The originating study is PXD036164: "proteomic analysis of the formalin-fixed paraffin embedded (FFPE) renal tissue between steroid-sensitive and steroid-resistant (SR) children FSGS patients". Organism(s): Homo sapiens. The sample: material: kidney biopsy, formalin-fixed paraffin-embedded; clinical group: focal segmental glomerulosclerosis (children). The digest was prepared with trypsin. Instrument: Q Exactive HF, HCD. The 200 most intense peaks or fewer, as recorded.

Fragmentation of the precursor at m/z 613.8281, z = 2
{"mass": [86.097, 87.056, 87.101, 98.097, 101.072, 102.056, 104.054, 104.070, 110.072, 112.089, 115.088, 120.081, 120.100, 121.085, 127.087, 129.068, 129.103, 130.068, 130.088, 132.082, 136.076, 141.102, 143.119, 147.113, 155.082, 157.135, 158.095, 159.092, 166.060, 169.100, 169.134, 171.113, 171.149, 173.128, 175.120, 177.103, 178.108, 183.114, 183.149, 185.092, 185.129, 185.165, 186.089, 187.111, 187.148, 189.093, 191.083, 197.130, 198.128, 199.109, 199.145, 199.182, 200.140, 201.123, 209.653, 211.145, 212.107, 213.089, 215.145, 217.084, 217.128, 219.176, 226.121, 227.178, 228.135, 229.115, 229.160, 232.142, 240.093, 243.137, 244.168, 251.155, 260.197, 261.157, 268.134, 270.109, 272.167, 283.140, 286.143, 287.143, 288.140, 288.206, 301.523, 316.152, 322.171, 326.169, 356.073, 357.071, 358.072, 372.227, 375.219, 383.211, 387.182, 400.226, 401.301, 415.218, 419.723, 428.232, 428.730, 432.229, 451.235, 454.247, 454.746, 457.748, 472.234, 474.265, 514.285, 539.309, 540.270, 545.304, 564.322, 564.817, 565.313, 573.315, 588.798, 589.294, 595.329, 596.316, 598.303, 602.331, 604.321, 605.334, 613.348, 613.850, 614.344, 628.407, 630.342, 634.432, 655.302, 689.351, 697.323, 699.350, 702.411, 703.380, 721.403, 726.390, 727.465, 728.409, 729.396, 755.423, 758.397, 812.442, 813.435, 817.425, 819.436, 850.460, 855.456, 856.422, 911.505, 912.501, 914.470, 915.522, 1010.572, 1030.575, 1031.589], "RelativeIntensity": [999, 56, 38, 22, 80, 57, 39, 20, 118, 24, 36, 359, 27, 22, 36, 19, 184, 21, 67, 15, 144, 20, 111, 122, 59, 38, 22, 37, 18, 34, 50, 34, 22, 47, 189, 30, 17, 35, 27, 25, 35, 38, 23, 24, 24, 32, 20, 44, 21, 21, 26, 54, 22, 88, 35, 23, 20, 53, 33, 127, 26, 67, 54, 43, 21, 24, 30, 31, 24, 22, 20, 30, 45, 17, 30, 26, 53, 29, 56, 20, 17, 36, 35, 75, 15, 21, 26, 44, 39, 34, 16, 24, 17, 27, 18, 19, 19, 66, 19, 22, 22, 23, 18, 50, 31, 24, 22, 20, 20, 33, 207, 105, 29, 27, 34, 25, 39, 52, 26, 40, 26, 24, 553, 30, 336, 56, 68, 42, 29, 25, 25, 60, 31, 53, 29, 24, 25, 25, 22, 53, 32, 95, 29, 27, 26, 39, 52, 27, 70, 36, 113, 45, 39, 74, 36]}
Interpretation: SEVVLTFFER
How sure: 99%
Mods: none; Elemental formula: C57H87N13O17; Calculated mass: 1225.6343 Da; Error: +6.0 ppm; Explained intensity: 27%; Bonds covered: 7 of 9; Protein match: PX domain-containing protein 1 (PXDC1, Q5TGL8); Protein positions: 120-129; Species: Homo sapiens; Neutral mass: 1225.642 Da; Stretches of unproven order: S1-E2, F8-E9
Annotated peaks:
L/I immonium 86.097
L/I immonium isotope 87.101
E immonium 102.056
R-NH3 immonium 112.089
F immonium 120.081
F immonium isotope 121.085
y1-NH3 158.095
y1 175.120
b2 217.084
b3 316.152
b4 415.218
y3 451.235
y4 598.303
y5 699.350
y6 812.442
y7 911.505
y7 isotope 912.501
y8 1010.572